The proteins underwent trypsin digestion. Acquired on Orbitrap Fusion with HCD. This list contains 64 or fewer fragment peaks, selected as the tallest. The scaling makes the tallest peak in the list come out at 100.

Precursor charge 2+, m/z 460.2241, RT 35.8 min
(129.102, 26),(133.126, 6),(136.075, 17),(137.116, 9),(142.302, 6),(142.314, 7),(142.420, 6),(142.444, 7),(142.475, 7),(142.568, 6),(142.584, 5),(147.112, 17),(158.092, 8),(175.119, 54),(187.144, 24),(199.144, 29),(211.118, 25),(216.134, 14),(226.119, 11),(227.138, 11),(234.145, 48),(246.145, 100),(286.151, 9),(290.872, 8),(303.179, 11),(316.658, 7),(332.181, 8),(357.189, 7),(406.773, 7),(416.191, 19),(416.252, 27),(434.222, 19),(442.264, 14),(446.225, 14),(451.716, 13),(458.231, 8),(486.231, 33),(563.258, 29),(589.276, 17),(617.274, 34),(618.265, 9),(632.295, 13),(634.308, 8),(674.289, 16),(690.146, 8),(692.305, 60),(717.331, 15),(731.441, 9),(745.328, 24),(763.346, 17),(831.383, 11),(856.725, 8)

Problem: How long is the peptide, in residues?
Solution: Its length is 7 residues.

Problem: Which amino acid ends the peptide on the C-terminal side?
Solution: Arginine [R].

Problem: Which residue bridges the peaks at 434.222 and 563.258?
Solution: The spacing comes out at 129.036. That corresponds to glutamate (E), residue mass 129.043.

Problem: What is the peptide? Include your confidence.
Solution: AREEMQR
Match confidence: high

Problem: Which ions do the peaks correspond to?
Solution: 175.12 = y1; 303.18 = y2; 434.22 = y3; 563.26 = y4; 692.31 = y5; 357.19 = b3; 486.23 = b4; 617.27 = b5; 745.33 = b6; 158.09 = y1-NH3; 286.15 = y2-NH3; 674.29 = y5-H2O; 831.38 = y6-NH3; 416.19 = y6-NH3^2+; 211.12 = b2-NH3; 589.28 = a5; 451.72 = precursor-NH3^2+

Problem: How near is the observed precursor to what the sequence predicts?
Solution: Theoretical m/z = 460.2244, thus error = -0.5 ppm.